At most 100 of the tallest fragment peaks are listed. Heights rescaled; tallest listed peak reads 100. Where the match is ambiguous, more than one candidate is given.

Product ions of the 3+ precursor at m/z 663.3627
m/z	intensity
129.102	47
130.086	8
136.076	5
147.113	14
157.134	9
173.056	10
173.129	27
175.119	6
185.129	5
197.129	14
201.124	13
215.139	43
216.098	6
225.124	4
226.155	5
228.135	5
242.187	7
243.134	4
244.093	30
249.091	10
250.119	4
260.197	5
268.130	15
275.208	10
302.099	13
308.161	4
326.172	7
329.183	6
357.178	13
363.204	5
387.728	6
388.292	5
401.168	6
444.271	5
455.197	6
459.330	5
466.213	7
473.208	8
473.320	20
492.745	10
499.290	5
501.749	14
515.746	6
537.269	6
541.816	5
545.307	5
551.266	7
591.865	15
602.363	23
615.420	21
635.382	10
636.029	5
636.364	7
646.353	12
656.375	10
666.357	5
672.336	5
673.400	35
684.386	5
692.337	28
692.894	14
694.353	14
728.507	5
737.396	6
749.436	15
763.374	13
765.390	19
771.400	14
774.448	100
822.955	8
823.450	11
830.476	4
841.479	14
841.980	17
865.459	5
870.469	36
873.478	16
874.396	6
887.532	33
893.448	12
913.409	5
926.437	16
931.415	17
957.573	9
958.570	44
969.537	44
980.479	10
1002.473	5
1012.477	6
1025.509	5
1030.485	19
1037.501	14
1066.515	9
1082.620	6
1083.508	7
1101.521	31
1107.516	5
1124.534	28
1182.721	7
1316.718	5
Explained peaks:
ion	m/z
y1-H2O+	129.102
a2+	215.139
y6+	615.420
y16-CH4SO++ 13C	841.980
y16++	873.478
y14++	749.436
y11++	591.865
y1+	147.113
y13++	692.894
y16-CH4SO++	841.479
y15++ 13C	823.450
y2+	275.208
y12++	635.382
y9+	957.573
y15++	822.955
b4-H2O+	473.208
y1-NH3+	130.086
b3-H2O+	326.172
y11+	1182.721
y13-NH3++	684.386
y4+	459.330
y7+	728.507
y3+	388.292
b2+	243.134
b2-H2O+	225.124
Peptide: EITM(ox)LDSPKDNIGVALKK
Probability correct: 99%
PTMs: oxidation on M4

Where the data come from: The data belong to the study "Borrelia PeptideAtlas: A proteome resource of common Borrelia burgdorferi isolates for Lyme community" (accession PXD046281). The sample was taken from Borreliella burgdorferi. Experimental condition: run type: fraction series; strain: B31-5A4; extract: total proteome, high pH reversed-phase fractionation; fraction: fraction 7.